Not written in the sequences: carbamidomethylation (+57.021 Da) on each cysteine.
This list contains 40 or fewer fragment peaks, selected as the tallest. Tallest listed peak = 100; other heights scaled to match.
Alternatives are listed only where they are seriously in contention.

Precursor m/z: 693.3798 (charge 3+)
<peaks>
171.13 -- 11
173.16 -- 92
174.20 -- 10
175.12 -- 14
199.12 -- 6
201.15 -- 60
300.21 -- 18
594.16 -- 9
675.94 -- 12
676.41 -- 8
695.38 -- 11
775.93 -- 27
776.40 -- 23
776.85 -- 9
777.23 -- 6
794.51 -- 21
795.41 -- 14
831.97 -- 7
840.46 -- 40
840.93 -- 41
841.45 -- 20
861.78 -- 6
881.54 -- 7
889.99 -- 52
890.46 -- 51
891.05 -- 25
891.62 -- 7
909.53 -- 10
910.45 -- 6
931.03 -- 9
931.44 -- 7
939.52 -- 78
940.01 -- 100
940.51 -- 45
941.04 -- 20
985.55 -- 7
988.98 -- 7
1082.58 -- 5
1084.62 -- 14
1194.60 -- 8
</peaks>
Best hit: TVVVEAERLATDVTYQKR
Confidence: near certain
Could also be: none in contention
Monoisotopic mass: 2077.1168 Da
Share of listed intensity explained: 49%
Protein: Small ribosomal subunit protein uS17c (CHLRE_02g118950v5, A8JGS2)
Location: 42-59
Measured neutral mass: 2077.118 Da
Order taken from the database: A6-E7, L9-T11, T14-K17
Peak annotations:
- a2, 173.16
- y1, 175.12
- b2, 201.15
- b3, 300.21
- y11++, 675.94
- y5, 695.38
- y13++, 775.93
- y6, 794.51
- y14++, 840.93
- y15++, 889.99
- y7, 909.53
- y7 M+1, 910.45
- y16++, 939.52
- y17++, 988.98
- y10, 1194.60

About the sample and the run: The biological material was derived from Chlamydomonas reinhardtii. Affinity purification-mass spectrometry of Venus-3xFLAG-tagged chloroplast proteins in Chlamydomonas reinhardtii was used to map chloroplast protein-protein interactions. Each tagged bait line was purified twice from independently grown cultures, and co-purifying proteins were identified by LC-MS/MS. Experimental condition: material: cells; genotype: expressing Venus-3xFLAG-tagged chloroplast protein; treatment: anti-FLAG affinity purification; medium: TP medium, air bubbling, 150 umol photons m-2 s-1 light; extract: FLAG pull-down eluate, in-gel tryptic digest. The proteins were cleaved with trypsin. Acquisition was done on Orbitrap Fusion Lumos. MS2 resolution: low (0.5 m/z tolerance).